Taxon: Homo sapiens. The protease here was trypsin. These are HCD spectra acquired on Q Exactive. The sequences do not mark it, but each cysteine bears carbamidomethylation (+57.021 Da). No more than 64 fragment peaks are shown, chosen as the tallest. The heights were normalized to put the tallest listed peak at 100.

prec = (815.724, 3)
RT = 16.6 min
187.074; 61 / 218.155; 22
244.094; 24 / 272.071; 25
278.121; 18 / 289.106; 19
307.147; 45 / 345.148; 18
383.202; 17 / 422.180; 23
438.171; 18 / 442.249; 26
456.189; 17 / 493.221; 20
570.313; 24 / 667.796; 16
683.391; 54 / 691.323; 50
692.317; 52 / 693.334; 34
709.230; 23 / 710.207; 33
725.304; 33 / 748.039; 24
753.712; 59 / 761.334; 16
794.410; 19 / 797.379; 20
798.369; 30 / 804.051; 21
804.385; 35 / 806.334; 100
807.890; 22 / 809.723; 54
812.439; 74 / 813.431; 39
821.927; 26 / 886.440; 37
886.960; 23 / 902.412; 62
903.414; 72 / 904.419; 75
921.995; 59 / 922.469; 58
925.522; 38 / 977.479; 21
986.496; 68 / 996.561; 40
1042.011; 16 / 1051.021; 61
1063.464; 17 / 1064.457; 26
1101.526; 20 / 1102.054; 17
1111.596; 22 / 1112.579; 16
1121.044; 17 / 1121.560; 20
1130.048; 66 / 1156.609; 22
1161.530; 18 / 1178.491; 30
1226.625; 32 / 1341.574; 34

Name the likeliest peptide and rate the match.
GEGTEEAECKKDDALELQSHAK (prob. 99%)

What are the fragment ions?
218.155: y2; 442.249: y4; 570.313: y5; 683.391: y6; 812.439: y7; 925.522: y8; 996.561: y9; 1111.596: y10; 1226.625: y11; 821.927: y14 2+; 886.440: y15 2+; 986.496: y17 2+; 1051.021: y18 2+; 1101.526: y19 2+; 1130.048: y20 2+; 187.074: b2; 244.094: b3; 345.148: b4; 667.796: b12 2+; 725.304: b13 2+; 977.479: y17-H2O 2+; 1042.011: y18-H2O 2+; 1121.044: y20-H2O 2+; 809.723: precursor-H2O 3+

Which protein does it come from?
A-kinase anchor protein 12 (AKAP12, Q02952), residues 1306 to 1327.

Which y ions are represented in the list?
y2, y4, y5, y6, y7, y8, y9, y10, y11, y14, y15, y17, y18, y19 and y20.

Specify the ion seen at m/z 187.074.
The m/z 187.074 peak is b2, meaning the first 2 residues (GE), charge 1+.

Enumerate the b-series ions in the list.
b2, b3, b4, b12 and b13.